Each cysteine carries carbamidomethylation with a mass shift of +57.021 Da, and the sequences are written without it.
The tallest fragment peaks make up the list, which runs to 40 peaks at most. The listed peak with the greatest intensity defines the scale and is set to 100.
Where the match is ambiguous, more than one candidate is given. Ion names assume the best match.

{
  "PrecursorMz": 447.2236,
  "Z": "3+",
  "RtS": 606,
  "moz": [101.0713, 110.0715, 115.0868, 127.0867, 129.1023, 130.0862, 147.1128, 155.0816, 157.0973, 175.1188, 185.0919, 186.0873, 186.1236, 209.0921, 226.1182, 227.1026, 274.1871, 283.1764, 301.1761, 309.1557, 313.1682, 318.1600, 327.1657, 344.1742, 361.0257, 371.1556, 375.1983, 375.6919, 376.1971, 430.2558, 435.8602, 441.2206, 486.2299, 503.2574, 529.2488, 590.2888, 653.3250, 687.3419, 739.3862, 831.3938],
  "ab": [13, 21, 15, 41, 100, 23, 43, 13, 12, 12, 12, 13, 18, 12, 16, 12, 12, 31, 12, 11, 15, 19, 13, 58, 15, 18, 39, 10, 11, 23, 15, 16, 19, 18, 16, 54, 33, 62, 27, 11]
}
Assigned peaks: imm. Q (101.0713), a2 (127.0867), y1-H2O (129.1023), y1-NH3 (130.0862), y1 (147.1128), b2 (155.0816), internal SP-CO (157.0973), internal SP (185.0919), internal QG (186.0873), internal GK (186.1236), internal PE-H2O (209.0921), internal PE (227.1026), b3 (283.1764), b7-H2O++ (318.1600), b7++ (327.1657), y7++ (344.1742), internal PEGS (371.1556), y4 (375.1983), b8++ (375.6919), parent-H2O+++ (441.2206), y5-NH3 (486.2299), y5 (503.2574), y11++ (529.2488), y6 (590.2888), b7 (653.3250), y7 (687.3419), y9 (831.3938)
Best candidate: PGKPEGSPSQGGNK (secure, 99%)
Modifications: none; Molecular formula: C55H90N18O21; Matched intensity: 78%; Backbone bonds with an ion: 8 of 13; Neutral mass: 1338.649 Da; Stretches of unproven order: P1-G2, P4-E5, G6-S7, G11-N13

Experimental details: The sample derives from Homo sapiens. Sample conditions: material: saliva; clinical group: healthy; fraction: 5. Fragmentation mode: HCD.